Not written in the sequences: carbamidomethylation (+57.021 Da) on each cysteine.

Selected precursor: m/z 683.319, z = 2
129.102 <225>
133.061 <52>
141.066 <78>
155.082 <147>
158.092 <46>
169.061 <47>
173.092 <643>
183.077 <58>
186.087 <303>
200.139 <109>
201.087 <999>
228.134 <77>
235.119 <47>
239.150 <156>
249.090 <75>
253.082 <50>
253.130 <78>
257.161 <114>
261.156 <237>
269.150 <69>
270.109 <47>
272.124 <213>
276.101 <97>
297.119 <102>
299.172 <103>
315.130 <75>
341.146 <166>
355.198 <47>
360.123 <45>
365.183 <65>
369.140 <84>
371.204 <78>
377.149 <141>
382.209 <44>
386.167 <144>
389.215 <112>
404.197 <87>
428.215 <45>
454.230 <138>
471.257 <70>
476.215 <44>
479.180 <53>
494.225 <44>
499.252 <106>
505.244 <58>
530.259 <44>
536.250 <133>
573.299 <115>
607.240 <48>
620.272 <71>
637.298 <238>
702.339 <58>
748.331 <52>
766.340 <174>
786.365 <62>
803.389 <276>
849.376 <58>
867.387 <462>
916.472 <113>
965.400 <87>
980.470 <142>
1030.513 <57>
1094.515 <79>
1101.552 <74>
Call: AEANLTETM[+15.9949]QKN (99%)
Formula: C54H92N16O23S
Calculated monoisotopic mass: 1364.6242 Da
Cleavages seen: 10 of 11
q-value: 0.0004
From protein: ATP-dependent RNA helicase glh-1 (glh-1, P34689)
Precursor neutral mass: 1364.623 Da
Residues whose order the peaks leave open: A1-E2
Matched peaks: y1+ = 133.061 | int(AN-CO) = 158.092 | a2+ = 173.092 | b2-H2O+ = 183.077 | int(AN) = 186.087 | int(NL-CO) = 200.139 | b2+ = 201.087 | int(NL) = 228.134 | int(TM[+15.9949]) = 249.090 | int(QK) = 257.161 | y2+ = 261.156 | b3+ = 272.124 | int(M[+15.9949]Q) = 276.101 | int(EAN-H2O) = 297.119 | int(ANL) = 299.172 | int(EAN) = 315.130 | b4-NH3+ = 369.140 | y3-H2O+ = 371.204 | int(TM[+15.9949]Q) = 377.149 | b4+ = 386.167 | y3+ = 389.215 | int(M[+15.9949]QK) = 404.197 | int(EANL) = 428.215 | a5+ = 471.257 | int(TETM[+15.9949]) = 479.180 | b5+ = 499.252 | int(TM[+15.9949]QK) = 505.244 | y4+ = 536.250 | y5-CH4SO+ = 573.299 | y5-NH3+ = 620.272 | y5+ = 637.298 | y6-CH4SO+ = 702.339 | y6-H2O+ = 748.331 | y6+ = 766.340 | y7-CH4SO+ = 803.389 | y7-H2O+ = 849.376 | y7+ = 867.387 | y8-CH4SO+ = 916.472 | y8+ = 980.470 | y9-CH4SO+ = 1030.513 | y9+ = 1094.515 | y10-CH4SO+ = 1101.552

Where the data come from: Organism: Caenorhabditis elegans. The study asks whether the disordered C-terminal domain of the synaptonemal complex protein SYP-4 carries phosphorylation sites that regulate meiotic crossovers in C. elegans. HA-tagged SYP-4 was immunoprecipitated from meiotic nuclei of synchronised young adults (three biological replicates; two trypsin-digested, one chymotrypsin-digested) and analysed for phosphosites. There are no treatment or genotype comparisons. The enzyme used for digestion was chymotrypsin.